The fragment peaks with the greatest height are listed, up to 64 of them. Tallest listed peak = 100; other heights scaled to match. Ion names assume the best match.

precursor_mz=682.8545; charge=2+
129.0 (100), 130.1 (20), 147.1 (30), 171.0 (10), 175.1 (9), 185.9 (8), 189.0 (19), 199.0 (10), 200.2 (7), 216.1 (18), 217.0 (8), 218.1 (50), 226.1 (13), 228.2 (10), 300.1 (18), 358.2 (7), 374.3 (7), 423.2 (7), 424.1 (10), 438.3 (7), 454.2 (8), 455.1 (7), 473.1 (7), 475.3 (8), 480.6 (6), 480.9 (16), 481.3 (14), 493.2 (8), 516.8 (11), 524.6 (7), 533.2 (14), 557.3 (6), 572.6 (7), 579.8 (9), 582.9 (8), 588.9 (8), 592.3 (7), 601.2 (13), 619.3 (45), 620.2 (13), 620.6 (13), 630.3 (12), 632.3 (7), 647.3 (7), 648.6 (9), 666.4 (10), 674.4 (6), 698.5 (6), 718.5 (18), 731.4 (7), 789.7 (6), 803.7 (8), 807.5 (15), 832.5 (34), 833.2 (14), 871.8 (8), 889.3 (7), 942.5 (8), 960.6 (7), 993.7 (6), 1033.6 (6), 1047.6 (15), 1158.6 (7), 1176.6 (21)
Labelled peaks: 147.1 (y1 +K); 218.1 (y2 +A); 374.3 (y4 +GV); 475.3 (y5 +T); 619.3 (y7 +GS); 718.5 (y8 +V); 832.5 (y9 +N); 960.6 (y10 +K); 480.9 (y10 2+); 1047.6 (y11 +S); 1176.6 (y12 +E); 588.9 (y12 2+); 632.3 (y13 2+ +S); 189.0 (b2 +TS); 533.2 (b5 +ESK); 647.3 (b6 +N); 129.0 (y1-H2O); 942.5 (y10-H2O); 1158.6 (y12-H2O); 579.8 (y12-H2O 2+); 171.0 (b2-H2O); 300.1 (b3-H2O); 630.3 (b6-NH3); 620.2 (y7 13C)
Call: TSESKNVGSTGVAK
How sure: very high, 99%
Modifications: none; Formula: C55H97N17O23; Calculated monoisotopic mass: 1363.6943 Da; Share of listed intensity explained: 57%; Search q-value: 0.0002; Protein match: Mediator of RNA polymerase II transcription subunit 1 (MED1, Q15648); Protein's organism: Homo sapiens; Measured neutral mass: 1363.694 Da

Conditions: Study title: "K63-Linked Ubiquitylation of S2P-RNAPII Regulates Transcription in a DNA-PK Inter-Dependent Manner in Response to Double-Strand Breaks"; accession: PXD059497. Species of origin: Homo sapiens. Recorded for this sample: strain: U2OS; material: cell lysate immunoprecipitate; treatment: neocarzinostatin; time: 2 h; antibody: S2P-RNAPII; extract: immunoprecipitation, on-bead digestion. Protein digestion was performed with trypsin. Measured on Orbitrap Fusion Lumos (HCD). Fragment masses are of low resolution, good to about 0.5 m/z.